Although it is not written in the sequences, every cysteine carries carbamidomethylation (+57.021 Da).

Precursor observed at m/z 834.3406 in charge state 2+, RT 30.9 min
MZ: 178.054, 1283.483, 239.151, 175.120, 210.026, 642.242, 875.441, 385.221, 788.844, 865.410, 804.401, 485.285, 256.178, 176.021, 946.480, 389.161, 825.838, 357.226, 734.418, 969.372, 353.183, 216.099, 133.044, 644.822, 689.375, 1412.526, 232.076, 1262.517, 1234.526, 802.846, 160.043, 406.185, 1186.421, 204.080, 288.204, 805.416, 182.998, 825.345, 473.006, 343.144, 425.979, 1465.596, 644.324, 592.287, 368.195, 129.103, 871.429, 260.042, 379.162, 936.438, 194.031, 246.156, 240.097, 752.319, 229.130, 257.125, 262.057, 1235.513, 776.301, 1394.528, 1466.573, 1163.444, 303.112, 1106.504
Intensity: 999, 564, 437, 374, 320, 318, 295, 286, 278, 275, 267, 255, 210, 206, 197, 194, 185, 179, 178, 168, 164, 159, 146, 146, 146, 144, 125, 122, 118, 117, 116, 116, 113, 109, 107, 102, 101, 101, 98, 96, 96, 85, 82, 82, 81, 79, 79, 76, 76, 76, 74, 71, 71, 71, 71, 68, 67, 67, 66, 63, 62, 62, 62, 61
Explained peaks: 133.044 -> C(cam) immonium, 175.120 -> y1, 229.130 -> y2-NH3, 239.151 -> b2-NH3, 246.156 -> y2, 256.178 -> b2, 357.226 -> a3, 368.195 -> b3-NH3, 385.221 -> b3, 389.161 -> y3-NH3, 406.185 -> y3, 592.287 -> y5, 642.242 -> y11^2, 752.319 -> y6, 776.301 -> y13-NH3^2, 825.345 -> parent-H2O^2, 825.838 -> parent-NH3^2, 969.372 -> y8, 1163.444 -> b10, 1186.421 -> y10, 1262.517 -> b11, 1283.483 -> y11, 1412.526 -> y12
Best hit: VREPGCGCCSVCAR 90%
Modifications: only the fixed ones
Formula: C62H106N24O22S4
Monoisotopic mass: 1666.6796 Da
Intensity explained: 40%
Cleavages seen: 10 of 13
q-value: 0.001
Protein: Insulin-like growth factor-binding protein 2 (IGFBP2, P18065)
Species: Homo sapiens
Precursor neutral mass: 1666.667 Da
Peptide ends: one end was not made by the enzyme

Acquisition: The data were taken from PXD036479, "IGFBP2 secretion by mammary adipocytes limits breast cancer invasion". The sample derives from Homo sapiens. Sample conditions: material: conditioned medium; extract: GFP-trap immunoprecipitation after DTBP cross-linking. Proteolysis: trypsin. Note that the data were acquired on Q Exactive HF with HCD fragmentation.